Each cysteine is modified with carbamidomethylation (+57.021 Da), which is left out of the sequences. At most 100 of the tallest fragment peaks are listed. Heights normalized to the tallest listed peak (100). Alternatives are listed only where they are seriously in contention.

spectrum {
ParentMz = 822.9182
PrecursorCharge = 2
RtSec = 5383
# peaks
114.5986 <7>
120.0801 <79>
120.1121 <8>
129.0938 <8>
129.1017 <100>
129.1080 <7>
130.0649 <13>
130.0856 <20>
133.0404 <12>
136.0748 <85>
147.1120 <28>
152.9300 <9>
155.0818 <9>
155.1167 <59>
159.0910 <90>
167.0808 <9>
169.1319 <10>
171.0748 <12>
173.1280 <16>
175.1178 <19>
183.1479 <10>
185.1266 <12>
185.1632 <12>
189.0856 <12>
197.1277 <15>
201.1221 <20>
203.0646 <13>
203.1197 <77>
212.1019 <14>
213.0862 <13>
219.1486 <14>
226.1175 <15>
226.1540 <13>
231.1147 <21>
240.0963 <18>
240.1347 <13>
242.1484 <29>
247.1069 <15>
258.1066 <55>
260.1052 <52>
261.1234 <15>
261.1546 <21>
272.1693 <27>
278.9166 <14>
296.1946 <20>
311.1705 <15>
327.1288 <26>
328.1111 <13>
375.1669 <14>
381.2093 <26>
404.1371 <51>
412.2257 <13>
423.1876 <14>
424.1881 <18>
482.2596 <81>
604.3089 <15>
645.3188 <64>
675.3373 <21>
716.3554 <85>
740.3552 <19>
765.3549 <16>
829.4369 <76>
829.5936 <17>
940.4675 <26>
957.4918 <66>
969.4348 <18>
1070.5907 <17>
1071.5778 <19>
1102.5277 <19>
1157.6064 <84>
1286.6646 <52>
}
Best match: VMQESIQLAYTYAK
Chance of being right: 99%
Other candidates: none found
Molecular formula: C74H117N17O23S | Calculated monoisotopic mass: 1643.8229 Da | Precursor error: -0.6 ppm | Explained intensity: 54% | Backbone bonds with an ion: 11 of 13 | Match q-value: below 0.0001 | Observed mass: 1643.822 Da
Ion assignments:
129.10  y1-H2O
136.07  imm. Y
716.36  y6
1157.61  y10
482.26  y4
203.12  a2
829.44  y7
957.49  y8
645.32  y5
258.11  internal-QE
260.11  internal-MQ
1286.66  y11
242.15  internal-IQ
147.11  y1
381.21  y3
940.47  y8-NH3
231.11  b2
201.12  y2-NH3
130.09  y1-NH3
240.10  internal-QE-H2O
1070.59  y9
185.13  internal-LA

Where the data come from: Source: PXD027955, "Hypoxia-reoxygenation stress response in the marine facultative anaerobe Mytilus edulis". Source organism: Mytilus edulis. Experimental condition: material: digestive gland mitochondria; extract: phosphoprotein enrichment; treatment: hypoxia-reoxygenation (10 min anoxia, 15 min reoxygenation). The peptides come from proteins digested with trypsin. MS used: Q Exactive.